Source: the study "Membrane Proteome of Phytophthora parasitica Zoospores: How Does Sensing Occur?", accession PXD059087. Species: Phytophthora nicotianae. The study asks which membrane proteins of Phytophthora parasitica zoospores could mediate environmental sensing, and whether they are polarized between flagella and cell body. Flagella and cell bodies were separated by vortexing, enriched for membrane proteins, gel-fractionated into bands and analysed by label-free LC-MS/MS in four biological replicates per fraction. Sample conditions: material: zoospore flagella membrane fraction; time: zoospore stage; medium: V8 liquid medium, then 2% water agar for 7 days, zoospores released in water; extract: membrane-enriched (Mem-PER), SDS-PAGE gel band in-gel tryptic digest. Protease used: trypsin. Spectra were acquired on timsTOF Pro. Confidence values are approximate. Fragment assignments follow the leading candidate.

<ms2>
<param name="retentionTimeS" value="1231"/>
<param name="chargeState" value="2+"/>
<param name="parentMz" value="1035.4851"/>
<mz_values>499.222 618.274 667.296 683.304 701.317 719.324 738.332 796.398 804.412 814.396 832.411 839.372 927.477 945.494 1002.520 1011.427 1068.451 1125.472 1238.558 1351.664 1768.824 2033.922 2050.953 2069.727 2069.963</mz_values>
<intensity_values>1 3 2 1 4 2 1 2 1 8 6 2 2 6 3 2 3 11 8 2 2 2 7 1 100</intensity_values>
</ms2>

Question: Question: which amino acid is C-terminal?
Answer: That is lysine (K).

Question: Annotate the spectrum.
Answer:
- y5, 667.296
- y6 +A, 738.332
- y7 +T, 839.372
- y9 +GD, 1011.427
- y10 +G, 1068.451
- y11 +G, 1125.472
- y12 +I, 1238.558
- y18, 1768.824
- b7, 618.274
- b8 +T, 719.324
- b9 +I, 832.411
- b10 +I, 945.494
- b11 +G, 1002.520
- b6-H2O, 499.222
- b8-H2O, 701.317
- b9-H2O, 814.396
- b10-H2O, 927.477
- a9, 804.412
- p, 2069.963

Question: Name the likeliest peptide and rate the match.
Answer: ATESGATTIIGGGDTATC(cam)C(cam)VK
Posterior probability: 0.99

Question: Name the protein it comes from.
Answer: Phosphoglycerate kinase (AM587_10005329, W2GFK5), residues 359 to 379.

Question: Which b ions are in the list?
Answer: b7, b8, b9, b10 and b11.